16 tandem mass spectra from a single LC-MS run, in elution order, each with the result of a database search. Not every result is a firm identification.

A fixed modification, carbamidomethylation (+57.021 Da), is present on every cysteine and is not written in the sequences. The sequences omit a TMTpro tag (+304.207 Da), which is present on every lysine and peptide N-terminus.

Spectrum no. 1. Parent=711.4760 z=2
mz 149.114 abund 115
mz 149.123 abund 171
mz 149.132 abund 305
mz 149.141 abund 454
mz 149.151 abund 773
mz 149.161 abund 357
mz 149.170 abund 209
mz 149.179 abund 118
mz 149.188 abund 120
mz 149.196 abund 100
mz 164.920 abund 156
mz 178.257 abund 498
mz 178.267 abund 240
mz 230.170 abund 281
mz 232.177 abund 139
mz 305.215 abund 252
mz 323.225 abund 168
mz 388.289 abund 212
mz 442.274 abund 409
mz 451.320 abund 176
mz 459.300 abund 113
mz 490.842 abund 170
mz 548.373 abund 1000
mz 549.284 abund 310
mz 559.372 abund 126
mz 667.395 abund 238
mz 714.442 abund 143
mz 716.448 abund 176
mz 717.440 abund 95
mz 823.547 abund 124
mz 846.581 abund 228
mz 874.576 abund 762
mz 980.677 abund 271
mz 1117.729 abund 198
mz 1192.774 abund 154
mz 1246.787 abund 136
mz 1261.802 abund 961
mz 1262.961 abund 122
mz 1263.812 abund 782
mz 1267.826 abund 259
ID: none found

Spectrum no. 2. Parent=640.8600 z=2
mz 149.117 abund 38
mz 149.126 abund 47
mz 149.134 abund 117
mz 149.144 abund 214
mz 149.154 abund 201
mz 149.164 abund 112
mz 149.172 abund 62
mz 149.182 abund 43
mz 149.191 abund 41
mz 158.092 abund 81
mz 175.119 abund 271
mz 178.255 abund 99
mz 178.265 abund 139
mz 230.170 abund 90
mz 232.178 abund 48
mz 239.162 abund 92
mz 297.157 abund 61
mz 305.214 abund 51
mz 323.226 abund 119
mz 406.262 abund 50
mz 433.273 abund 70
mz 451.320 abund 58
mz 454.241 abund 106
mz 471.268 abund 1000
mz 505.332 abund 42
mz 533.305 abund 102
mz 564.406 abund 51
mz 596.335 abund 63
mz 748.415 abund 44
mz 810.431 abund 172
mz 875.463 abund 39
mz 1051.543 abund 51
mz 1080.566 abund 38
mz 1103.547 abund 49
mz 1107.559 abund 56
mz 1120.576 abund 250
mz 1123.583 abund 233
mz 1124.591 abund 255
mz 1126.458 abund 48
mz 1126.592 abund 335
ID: TVNESASLR
Conf.: 65%
Alternatives: anything else, probability 35%
Assignments:
m/z 175.119: y1
m/z 533.305: y5
m/z 158.092: y1-NH3
m/z 305.214: whole tag
m/z 406.262: b1
m/z 748.415: b4
m/z 505.332: b2
m/z 875.463: y8

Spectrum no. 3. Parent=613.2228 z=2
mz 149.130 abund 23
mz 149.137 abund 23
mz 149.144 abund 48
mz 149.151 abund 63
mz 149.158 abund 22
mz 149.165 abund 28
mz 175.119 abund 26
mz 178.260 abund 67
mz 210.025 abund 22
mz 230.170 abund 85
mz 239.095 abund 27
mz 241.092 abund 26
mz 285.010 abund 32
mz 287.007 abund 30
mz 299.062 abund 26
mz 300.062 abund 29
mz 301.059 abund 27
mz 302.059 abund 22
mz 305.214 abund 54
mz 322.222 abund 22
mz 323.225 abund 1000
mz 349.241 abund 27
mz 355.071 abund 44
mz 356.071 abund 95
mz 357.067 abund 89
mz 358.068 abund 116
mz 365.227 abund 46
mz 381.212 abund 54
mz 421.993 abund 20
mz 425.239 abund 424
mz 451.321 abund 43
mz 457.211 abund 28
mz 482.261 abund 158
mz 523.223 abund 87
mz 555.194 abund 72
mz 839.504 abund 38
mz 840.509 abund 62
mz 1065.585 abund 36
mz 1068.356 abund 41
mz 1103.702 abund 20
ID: no confident match

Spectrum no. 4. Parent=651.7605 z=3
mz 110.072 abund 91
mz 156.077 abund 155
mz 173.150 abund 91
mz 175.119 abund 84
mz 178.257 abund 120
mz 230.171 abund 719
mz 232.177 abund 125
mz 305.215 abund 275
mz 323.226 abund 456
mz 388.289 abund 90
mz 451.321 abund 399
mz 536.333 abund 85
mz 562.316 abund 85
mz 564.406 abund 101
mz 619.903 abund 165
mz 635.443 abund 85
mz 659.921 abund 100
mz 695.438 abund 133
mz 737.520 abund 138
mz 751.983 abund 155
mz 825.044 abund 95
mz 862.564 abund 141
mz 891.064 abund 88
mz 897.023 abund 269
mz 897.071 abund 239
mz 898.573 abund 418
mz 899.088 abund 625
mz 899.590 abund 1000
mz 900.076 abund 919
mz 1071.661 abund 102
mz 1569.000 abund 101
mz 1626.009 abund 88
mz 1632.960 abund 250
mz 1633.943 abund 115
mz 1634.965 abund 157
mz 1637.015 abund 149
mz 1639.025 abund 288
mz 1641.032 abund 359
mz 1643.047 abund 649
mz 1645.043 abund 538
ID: no reliable match

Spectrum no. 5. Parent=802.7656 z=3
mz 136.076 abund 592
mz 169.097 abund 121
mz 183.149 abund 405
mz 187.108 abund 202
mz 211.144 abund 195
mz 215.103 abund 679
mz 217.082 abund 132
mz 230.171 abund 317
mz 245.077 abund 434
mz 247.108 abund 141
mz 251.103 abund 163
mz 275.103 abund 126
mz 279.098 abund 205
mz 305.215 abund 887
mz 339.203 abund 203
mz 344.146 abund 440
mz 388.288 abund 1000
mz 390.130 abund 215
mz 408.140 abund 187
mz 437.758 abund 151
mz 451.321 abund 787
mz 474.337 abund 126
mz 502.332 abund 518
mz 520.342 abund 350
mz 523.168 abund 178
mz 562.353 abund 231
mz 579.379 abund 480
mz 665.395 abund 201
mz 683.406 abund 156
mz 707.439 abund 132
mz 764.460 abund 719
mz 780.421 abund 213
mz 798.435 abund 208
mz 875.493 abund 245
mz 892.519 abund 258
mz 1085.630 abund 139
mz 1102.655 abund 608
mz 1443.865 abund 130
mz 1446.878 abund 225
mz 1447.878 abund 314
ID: none found

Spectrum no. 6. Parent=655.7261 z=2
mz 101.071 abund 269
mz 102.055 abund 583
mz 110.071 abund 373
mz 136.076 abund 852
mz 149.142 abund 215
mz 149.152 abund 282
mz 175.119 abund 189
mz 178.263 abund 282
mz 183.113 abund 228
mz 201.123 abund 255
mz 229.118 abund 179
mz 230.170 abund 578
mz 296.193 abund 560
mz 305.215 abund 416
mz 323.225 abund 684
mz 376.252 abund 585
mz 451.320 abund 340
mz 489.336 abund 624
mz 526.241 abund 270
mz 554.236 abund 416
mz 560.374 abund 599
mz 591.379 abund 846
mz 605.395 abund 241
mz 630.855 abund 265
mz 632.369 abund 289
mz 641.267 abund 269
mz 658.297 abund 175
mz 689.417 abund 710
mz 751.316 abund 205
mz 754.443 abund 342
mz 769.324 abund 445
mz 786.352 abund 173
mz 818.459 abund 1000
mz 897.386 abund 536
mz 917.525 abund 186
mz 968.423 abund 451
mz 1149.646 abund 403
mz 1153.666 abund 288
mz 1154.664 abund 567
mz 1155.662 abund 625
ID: no reliable match

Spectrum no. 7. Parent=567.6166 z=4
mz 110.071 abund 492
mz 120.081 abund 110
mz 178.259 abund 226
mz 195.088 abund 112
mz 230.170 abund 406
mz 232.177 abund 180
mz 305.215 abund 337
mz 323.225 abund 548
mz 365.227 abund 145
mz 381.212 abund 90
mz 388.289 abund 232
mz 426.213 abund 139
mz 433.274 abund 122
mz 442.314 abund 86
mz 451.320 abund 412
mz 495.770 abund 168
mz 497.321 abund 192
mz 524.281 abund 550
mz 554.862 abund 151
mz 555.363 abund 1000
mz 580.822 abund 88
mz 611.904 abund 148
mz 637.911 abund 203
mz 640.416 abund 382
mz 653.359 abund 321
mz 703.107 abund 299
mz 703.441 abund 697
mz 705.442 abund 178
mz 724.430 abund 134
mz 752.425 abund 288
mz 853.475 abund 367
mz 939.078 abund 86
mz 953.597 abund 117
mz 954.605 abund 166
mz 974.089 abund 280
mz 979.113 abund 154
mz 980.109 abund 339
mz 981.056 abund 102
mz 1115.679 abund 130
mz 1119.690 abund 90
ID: QQKPFFKK
Conf.: 75%
Alternatives: anything else, probability 25%
Assignments:
m/z 451.320: y1
m/z 305.215: whole tag
m/z 637.911: y5^2
m/z 497.321: b3^2
m/z 433.274: b1
m/z 120.081: imm F
m/z 442.314: y2^2

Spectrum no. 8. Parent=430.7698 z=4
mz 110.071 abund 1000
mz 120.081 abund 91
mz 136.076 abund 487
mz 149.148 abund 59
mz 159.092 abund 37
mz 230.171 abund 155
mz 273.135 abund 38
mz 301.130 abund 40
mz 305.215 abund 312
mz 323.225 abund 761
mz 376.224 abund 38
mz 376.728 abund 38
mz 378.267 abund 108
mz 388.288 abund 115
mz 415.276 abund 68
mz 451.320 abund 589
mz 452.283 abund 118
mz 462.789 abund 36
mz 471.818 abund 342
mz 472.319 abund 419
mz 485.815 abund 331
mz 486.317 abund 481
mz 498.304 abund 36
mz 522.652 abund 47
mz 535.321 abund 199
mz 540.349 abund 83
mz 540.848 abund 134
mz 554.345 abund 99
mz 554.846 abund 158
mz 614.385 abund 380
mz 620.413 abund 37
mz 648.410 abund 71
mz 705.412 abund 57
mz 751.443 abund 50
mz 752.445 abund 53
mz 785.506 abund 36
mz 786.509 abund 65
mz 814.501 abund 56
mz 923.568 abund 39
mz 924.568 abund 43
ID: unknown

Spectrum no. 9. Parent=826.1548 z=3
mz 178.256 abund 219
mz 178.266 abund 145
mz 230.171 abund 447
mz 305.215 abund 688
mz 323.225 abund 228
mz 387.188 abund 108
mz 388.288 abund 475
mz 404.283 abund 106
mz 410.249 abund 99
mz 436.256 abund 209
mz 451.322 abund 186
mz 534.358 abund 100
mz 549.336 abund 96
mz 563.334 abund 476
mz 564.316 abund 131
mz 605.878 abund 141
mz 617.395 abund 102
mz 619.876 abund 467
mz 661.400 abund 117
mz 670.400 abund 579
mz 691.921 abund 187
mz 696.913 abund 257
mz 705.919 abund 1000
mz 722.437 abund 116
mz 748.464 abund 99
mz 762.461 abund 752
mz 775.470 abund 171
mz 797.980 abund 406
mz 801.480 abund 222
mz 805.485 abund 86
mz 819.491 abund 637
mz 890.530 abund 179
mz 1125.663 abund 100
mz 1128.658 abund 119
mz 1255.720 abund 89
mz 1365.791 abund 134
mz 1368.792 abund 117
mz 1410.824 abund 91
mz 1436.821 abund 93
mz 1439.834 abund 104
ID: QALPQLEPSPSPSALLALLAR
Conf.: 50%
Alternatives: anything else, probability 50%
Assignments:
m/z 305.215: whole tag
m/z 696.913: y14^2
m/z 1365.791: b10
m/z 617.395: b3

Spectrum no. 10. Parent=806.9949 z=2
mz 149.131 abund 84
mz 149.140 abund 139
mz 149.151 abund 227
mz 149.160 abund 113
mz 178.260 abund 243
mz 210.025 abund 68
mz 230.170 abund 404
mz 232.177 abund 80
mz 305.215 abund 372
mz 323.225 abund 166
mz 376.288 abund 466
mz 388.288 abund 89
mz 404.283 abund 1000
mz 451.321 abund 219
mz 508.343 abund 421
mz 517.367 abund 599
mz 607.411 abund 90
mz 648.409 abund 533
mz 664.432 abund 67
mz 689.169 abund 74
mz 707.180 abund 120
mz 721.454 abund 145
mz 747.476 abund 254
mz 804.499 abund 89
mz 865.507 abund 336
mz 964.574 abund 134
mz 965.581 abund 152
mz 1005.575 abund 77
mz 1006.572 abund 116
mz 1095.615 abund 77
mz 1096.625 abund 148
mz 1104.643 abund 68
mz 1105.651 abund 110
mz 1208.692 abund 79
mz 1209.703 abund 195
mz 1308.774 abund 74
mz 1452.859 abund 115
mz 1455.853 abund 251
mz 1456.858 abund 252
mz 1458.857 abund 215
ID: VIMVGSGGVGK as its M+1 isotope
Conf.: 90%
Assignments:
m/z 404.283: b1
m/z 517.367: b2
m/z 648.409: b3
m/z 376.288: a1
m/z 508.343: y2
m/z 305.215: whole tag
m/z 865.507: y7
m/z 747.476: b4
m/z 451.321: y1
m/z 1209.703: y10 isotope
m/z 965.581: y8 isotope
m/z 1096.625: y9 isotope
m/z 721.454: y5
m/z 964.574: y8
m/z 1006.572: b8 isotope
m/z 1105.651: b9 isotope
m/z 607.411: y3
m/z 804.499: b5
m/z 1208.692: y10
m/z 1005.575: b8
m/z 1095.615: y9
m/z 1104.643: b9
m/z 664.432: y4

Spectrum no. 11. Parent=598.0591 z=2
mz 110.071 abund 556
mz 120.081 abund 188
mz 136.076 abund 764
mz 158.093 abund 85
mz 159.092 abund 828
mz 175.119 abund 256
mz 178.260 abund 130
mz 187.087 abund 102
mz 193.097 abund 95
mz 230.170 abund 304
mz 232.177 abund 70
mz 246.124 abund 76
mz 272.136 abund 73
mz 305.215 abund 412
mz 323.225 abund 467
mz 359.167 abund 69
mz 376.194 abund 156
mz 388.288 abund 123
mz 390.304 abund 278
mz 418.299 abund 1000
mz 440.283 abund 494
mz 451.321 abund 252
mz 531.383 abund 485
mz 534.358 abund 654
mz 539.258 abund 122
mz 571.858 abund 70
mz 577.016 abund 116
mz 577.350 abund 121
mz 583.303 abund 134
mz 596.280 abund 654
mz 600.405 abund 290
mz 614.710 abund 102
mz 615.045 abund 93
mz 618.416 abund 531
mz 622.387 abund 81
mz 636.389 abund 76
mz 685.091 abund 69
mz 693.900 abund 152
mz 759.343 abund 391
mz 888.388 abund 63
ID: none found

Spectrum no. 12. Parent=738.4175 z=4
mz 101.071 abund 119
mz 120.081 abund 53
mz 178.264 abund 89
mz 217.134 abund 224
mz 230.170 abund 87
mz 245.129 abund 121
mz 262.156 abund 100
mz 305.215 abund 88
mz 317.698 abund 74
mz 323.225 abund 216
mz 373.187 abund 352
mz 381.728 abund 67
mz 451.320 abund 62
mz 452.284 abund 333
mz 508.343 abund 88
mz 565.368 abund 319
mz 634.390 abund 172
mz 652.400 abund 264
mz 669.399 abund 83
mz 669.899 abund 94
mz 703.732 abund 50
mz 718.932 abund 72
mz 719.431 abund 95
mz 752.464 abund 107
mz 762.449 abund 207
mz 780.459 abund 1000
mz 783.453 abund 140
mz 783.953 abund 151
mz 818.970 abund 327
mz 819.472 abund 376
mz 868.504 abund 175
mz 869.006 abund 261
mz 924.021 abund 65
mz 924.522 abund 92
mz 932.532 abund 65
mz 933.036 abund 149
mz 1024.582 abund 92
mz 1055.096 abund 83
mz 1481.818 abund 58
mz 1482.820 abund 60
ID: no peptide assigned

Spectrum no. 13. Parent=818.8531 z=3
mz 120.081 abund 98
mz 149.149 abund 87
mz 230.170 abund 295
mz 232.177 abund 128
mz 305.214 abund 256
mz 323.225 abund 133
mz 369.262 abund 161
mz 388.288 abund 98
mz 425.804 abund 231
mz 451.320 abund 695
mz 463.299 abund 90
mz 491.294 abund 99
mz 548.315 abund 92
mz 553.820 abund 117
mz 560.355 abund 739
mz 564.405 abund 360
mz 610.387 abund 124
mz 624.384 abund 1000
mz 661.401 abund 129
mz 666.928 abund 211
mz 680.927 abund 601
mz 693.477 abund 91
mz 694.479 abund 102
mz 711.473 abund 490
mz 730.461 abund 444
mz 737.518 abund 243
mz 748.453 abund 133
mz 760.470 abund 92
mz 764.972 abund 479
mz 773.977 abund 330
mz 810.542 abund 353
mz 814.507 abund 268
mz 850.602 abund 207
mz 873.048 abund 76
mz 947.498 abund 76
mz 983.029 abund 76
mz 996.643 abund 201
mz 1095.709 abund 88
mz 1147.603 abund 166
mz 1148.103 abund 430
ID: no peptide assigned

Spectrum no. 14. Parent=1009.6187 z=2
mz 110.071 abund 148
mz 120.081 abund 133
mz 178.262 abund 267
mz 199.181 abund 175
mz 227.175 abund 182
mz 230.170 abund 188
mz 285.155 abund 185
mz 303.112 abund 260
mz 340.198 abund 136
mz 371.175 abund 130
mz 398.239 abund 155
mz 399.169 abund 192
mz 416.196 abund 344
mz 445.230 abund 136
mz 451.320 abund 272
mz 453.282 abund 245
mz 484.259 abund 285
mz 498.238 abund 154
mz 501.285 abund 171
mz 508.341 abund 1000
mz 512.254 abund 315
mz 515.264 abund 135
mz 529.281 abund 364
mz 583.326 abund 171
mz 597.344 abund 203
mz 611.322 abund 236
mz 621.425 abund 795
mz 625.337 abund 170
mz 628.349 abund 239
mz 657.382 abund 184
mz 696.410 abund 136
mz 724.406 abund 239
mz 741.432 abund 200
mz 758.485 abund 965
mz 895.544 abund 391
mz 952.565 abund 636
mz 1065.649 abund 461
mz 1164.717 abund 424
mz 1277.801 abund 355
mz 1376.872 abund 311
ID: not identified

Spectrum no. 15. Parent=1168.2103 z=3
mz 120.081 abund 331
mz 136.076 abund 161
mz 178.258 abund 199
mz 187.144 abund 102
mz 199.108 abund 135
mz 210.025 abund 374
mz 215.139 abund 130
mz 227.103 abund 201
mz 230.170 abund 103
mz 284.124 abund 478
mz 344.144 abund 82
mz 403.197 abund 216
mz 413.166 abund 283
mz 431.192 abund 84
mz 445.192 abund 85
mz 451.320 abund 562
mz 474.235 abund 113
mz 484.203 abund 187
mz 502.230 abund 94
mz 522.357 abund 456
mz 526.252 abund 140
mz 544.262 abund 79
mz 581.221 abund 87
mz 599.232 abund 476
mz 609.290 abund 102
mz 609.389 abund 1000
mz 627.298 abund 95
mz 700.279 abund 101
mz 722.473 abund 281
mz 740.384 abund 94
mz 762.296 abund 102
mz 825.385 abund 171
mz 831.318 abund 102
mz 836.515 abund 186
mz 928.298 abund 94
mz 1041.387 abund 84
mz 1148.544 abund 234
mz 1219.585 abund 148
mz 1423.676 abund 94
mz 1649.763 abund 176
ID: no confident match

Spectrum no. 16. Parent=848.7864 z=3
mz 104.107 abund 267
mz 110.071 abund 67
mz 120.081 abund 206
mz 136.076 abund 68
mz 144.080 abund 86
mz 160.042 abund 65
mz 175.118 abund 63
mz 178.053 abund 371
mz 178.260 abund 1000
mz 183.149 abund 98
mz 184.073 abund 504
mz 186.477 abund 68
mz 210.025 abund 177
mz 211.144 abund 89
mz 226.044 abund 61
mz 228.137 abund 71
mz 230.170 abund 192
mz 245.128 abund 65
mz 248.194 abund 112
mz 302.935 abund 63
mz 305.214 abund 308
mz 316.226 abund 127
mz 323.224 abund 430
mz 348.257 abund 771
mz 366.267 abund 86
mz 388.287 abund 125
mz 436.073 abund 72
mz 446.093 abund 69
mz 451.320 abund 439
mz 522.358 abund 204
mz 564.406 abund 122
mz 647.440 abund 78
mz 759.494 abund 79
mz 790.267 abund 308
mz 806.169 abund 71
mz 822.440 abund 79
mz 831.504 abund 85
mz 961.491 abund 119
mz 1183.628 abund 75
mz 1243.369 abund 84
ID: not identified

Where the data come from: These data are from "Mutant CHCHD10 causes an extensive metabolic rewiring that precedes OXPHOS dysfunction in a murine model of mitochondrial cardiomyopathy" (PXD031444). Sample source (organism): Mus musculus. Conditions of this sample: material: heart. Protein digestion was performed with trypsin. MS2 spectra: HCD, acquired on Orbitrap Fusion Lumos.